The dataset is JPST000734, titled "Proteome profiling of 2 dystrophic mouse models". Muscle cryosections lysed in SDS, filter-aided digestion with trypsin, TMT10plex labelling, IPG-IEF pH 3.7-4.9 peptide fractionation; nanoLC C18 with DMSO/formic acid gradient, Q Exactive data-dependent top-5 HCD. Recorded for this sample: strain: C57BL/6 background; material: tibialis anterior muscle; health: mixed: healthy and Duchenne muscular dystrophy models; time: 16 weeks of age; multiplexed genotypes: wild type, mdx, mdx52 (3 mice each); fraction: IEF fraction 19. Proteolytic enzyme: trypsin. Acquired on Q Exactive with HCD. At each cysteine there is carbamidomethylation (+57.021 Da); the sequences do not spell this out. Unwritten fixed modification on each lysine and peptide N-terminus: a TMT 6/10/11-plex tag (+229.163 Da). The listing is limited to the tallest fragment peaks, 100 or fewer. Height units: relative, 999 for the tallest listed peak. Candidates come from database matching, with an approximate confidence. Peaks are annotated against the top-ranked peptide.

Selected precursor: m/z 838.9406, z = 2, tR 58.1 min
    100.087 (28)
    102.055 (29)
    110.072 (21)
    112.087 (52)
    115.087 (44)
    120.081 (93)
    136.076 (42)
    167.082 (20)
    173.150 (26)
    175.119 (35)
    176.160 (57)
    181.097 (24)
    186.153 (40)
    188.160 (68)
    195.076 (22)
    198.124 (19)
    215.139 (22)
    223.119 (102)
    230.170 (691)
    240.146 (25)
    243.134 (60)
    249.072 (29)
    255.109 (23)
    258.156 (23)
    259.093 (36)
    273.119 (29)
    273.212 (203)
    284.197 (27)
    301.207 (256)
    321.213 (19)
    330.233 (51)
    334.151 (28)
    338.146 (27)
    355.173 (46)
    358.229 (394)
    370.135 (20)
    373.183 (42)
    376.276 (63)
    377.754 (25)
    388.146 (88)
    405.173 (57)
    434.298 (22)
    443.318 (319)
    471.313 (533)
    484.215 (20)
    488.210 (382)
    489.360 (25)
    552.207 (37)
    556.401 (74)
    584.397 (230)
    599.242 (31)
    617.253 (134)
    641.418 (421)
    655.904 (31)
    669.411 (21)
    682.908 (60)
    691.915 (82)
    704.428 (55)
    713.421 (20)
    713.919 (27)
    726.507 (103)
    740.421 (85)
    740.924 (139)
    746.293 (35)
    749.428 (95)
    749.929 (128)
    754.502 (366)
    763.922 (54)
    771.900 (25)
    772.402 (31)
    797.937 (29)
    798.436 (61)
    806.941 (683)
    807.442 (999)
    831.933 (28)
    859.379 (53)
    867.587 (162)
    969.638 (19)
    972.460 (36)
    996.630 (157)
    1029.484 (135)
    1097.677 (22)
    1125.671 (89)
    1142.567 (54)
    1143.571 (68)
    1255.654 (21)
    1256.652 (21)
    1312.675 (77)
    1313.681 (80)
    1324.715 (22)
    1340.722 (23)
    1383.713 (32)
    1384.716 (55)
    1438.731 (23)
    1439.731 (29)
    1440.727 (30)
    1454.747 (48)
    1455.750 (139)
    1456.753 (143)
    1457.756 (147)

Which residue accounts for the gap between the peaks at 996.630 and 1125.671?
The spacing comes out at 129.041. That corresponds to glutamate (E), residue mass 129.043.

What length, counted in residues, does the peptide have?
A total of 13 residues.

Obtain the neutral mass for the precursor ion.
1675.867 Da, i.e. (m/z − 1.00728) × 2.

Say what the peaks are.
  102.055 Imm-E
  112.087 Imm-R-NH3
  230.170 intact tag
  249.072 y2
  273.212 a1
  284.197 int(GLL)
  301.207 b1
  330.233 a2
  358.229 b2
  388.146 y3-NH3
  405.173 y3
  443.318 a3
  471.313 b3
  488.210 y4-CH4SO
  552.207 y4
  556.401 a4
  584.397 b4
  617.253 y5-CH4SO
  641.418 b5
  726.507 a6
  746.293 y6-CH4SO
  754.502 b6
  806.941 precursor-CH4SO^2
  807.442 precursor-CH4SO^2 M+1
  859.379 y7-CH4SO
  867.587 b7
  972.460 y8-CH4SO
  996.630 b8
  1029.484 y9-CH4SO
  1097.677 a9
  1125.671 b9
  1142.567 y10-CH4SO
  1143.571 y10-CH4SO M+1
  1255.654 y11-CH4SO
  1256.652 y11-CH4SO M+1
  1312.675 y12-CH4SO
  1313.681 y12-CH4SO M+1

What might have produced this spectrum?
AGLLGLLEEM(ox)RDD
Posterior probability: 0.99

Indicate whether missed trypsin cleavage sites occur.
It contains 1, located after R11.

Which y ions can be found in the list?
y2, y3 and y4.